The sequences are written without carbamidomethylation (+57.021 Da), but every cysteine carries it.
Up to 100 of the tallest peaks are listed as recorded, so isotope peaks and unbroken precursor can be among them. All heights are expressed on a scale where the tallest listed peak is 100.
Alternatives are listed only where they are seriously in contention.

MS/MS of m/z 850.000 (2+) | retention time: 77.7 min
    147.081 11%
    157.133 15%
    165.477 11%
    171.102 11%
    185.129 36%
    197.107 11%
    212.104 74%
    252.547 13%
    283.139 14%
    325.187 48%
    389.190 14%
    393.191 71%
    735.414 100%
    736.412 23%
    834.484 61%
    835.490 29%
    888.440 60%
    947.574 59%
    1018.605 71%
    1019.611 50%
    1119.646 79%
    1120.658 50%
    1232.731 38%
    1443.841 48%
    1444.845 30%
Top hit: AIAPNLTALVGYLVGAR [99%]
PTMs: none; Formula: C78H131N21O21; Monoisotopic mass: 1697.9828 Da; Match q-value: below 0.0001; From protein: Nucleolar protein 58 (FUG_LOCUS562325, A0A4E9ELD3); Observed mass: 1697.985 Da; Order not fixed by the main ion series: A1-I2, P4-N5, G11-R17
Peak annotations: a2 = 157.133, b2 = 185.129, PN internal = 212.104, APN internal = 283.139, PNL internal = 325.187, y7 = 735.414, y7 isotope = 736.412, y8 = 834.484, y8 isotope = 835.490, y9 = 947.574, y10 = 1018.605, y10 isotope = 1019.611, y11 = 1119.646, y11 isotope = 1120.658, y12 = 1232.731, y14 = 1443.841, y14 isotope = 1444.845

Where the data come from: Material from Fusarium graminearum was analysed. The protease used was trypsin. Instrument = Q Exactive.